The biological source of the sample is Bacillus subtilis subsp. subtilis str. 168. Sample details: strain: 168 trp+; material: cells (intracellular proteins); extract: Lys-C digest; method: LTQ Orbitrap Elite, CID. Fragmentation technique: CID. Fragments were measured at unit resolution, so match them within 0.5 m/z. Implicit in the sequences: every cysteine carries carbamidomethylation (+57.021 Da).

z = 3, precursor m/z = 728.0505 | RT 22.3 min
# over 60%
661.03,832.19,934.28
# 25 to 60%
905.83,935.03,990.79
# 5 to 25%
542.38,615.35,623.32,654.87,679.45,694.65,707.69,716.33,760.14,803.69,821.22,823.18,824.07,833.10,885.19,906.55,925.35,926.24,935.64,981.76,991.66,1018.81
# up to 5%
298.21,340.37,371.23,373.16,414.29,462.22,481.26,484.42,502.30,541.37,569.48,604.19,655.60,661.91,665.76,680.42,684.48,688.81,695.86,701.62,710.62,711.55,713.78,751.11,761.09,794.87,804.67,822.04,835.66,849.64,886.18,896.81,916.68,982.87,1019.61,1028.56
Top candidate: TTIGFGSPNRAGTSGVHGAPLGK
Conf.: very high
Modified residues: none; Chemical formula: C94H152N30O30; Calculated monoisotopic mass: 2181.1291 Da; Precursor error: +0.3 ppm; Intensity explained: 62%; Cleavages seen: 9 of 22; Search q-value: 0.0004; From protein: Transketolase (tkt, P45694); Protein positions: 246-268; Residues whose order the peaks leave open: P8-V16, G18-A19, P20-K23
Identified fragments: 934.28 [y20++], 661.03 [y21+++], 832.19 [y18++], 990.79 [y21++], 905.83 [y19++], 760.14 [y16++], 623.32 [y20+++], 803.69 [y17++], 885.19 [b19++], 694.65 [y22+++ or b15-NH3++], 542.38 [y6], 823.18 [y18-H2O++], 679.45 [y7], 414.29 [y4], 502.30 [b5-H2O], 298.21 [b3-H2O], 680.42 [y7 isotope], 373.16 [b4]